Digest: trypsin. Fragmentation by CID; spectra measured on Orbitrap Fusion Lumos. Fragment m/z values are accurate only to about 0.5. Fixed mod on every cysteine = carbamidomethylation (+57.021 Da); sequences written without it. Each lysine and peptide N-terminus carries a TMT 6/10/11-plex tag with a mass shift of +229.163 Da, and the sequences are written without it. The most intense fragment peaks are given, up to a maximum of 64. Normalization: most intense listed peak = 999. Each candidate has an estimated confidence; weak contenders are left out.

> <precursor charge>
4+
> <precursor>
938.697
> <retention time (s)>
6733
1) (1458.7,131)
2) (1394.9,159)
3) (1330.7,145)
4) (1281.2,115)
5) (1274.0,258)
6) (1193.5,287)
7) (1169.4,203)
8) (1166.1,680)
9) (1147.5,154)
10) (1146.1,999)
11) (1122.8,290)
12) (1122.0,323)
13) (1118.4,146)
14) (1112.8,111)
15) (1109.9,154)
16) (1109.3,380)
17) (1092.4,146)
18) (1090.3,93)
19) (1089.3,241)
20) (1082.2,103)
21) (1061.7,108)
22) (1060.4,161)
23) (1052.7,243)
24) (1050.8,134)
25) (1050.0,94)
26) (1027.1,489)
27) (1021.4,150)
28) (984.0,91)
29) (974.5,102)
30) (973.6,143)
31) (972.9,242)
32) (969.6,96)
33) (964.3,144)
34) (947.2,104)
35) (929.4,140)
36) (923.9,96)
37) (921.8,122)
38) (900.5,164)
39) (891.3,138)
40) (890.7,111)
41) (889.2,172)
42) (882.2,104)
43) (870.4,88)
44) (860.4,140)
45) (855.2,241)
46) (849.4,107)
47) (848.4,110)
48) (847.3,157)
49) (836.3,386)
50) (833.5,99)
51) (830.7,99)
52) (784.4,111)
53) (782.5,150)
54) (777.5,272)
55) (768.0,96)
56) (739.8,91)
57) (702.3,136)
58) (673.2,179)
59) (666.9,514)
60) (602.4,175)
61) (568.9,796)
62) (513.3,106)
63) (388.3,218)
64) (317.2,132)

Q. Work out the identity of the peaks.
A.
b(9)^2+: 568.9
b(19)^2+: 1166.1
b(11)^2+: 666.9
y(8): 836.3
b(18)^2+: 1109.3
b(21)^2+: 1274.0
y(4): 388.3
y(7): 673.2
y(6): 602.4
y(16)^2+: 889.2
b(23)^2+: 1394.9
y(18)^2+: 1021.4
y(10): 1092.4
b(22)^2+: 1330.7
y(9): 964.3
y(3): 317.2
b(24)^2+: 1458.7
b(3): 513.3
y(14)^2+: 768.0

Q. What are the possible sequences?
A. APDPEGLARPVS(+79.97)PDS(+79.97)PEIISELQQYADVAAAR
How sure: near certain, 98%
Next best: none

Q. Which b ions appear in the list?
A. b3, b9, b11, b18, b19, b21, b22, b23 and b24.

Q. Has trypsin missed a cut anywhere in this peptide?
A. No missed sites.

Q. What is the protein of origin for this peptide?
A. Helicase ARIP4 (RAD54L2, Q9Y4B4), residues 1158 to 1189.

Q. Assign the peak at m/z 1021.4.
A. Peak m/z 1021.4 -> y(18)^2+: the last 18 residues (SPEIISELQQYADVAAAR), charge 2+.